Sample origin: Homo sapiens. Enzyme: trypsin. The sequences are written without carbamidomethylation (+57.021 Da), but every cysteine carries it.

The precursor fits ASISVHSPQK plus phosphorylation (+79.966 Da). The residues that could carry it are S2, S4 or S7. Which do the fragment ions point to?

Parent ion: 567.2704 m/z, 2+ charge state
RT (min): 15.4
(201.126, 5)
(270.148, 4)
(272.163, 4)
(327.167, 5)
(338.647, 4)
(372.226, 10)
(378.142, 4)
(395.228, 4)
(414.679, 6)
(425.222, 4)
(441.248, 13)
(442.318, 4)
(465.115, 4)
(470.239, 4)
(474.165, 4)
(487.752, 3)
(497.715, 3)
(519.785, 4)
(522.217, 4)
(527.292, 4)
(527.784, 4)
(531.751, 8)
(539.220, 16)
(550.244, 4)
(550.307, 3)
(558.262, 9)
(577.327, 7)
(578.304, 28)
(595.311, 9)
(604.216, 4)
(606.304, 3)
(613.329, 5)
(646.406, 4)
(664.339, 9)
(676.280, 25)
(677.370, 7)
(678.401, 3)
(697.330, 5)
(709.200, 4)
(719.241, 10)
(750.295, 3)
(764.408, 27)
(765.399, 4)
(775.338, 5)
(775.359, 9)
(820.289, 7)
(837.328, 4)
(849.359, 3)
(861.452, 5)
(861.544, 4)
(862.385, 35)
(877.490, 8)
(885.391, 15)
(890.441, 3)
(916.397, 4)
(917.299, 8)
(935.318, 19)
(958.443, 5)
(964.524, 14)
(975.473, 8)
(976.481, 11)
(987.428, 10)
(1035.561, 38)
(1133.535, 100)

There is a fit between y_4 at 539.220, y_5 at 676.280 and y_6 at 775.359 and S7, and none between y_4 at 539.220, y_5 at 676.280 and y_6 at 775.359 and S4. Evidence: y_4 at 539.220, y_5 at 676.280 and y_7 at 862.385. Fits S7. Does not fit S2. Result: site S7, ASISVHS[Phospho]PQK.

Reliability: 0.99
Explained peaks: internal SI at 201.126, b_3 at 272.163, y_5^2 at 338.647, y_3 at 372.226, y_4-H3PO4 at 441.248, y_9^2 at 531.751, y_4 at 539.220, prec-H2O^2 at 558.262, y_5-H3PO4 at 578.304, b_6 at 595.311, b_7-H3PO4 at 664.339, y_5 at 676.280, y_6-H3PO4 at 677.370, y_7-H3PO4 at 764.408, y_6 at 775.359, y_7 at 862.385, y_8-H3PO4 at 877.490, y_8-NH3 at 958.443, y_9-H3PO4 at 964.524, y_8 at 975.473, b_9 at 987.428, prec at 1133.535